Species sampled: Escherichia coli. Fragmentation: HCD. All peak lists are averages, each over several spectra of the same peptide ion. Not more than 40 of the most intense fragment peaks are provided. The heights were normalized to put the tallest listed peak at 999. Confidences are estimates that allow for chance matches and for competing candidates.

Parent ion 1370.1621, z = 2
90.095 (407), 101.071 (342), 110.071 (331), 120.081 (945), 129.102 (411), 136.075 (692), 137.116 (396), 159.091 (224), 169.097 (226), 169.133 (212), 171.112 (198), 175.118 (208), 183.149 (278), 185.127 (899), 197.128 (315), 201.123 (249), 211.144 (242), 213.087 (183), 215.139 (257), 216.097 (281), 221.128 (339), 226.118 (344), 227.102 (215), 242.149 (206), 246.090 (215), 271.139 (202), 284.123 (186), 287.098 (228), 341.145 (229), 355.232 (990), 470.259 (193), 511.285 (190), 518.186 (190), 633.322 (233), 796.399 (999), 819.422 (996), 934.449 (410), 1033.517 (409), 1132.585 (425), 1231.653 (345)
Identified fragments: y1 185.127; y3 355.232; y4 470.259; y5 633.322; y7 819.422; y8 934.449; y9 1033.517; y10 1132.585; y11 1231.653; b5-NH3 518.186; a2 221.128; int AV 171.112; int QS 216.097; int NGV 271.139; int DNG 287.098; immonium Q 101.071; immonium F 120.081; immonium Y 136.075
ID: TFDNGVIC(+57.02)ASEQSVVVVDSVYDAVR(+10.01)
Posterior probability: 90%
Modified residues: carbamidomethylation on C8 and a heavy SILAC label on R25
Backbone bonds with an ion: 9 of 24
Protein match: Bifunctional aldehyde-alcohol dehydrogenase AdhE (adhE, P0A9Q7)
Taxon: Escherichia coli
Order not shown by the fragments: T1-V14, S19-V20, A23-V24